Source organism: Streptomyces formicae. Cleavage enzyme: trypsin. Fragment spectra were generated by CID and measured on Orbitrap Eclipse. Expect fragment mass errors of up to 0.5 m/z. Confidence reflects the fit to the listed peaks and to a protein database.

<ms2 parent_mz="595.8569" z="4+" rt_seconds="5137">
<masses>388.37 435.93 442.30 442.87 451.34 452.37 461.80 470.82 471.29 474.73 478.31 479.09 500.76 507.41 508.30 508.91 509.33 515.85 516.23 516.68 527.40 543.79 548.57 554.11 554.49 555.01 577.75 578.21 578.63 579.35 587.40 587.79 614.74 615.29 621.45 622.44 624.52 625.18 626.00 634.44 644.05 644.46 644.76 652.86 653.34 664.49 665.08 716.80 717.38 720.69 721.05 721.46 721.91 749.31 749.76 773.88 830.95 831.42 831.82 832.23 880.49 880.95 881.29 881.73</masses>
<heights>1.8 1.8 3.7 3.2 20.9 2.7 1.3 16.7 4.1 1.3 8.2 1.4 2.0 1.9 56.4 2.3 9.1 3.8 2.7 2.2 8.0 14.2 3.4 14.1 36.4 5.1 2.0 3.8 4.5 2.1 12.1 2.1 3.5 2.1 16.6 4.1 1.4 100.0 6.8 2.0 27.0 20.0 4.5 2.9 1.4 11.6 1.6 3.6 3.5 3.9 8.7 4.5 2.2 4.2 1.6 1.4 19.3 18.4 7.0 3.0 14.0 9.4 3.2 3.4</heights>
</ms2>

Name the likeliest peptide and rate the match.
- (+304.21)-K(+304.21)YADAFQLDVLGK(+304.21) - confident, 99%

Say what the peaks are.
y2 (508.30), b6-H2O²⁺ (644.05), y1 (451.34), b9²⁺ (830.95), y3 (621.45), b4²⁺ (543.79), b10²⁺ (880.49), y3 isotope (622.44), y1 isotope (452.37)

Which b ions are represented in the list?
b4, b9 and b10.

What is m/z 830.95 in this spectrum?
The peak at m/z 830.95 is the ion b9²⁺, which here means the first 9 residues (KYADAFQLD), charge 2+.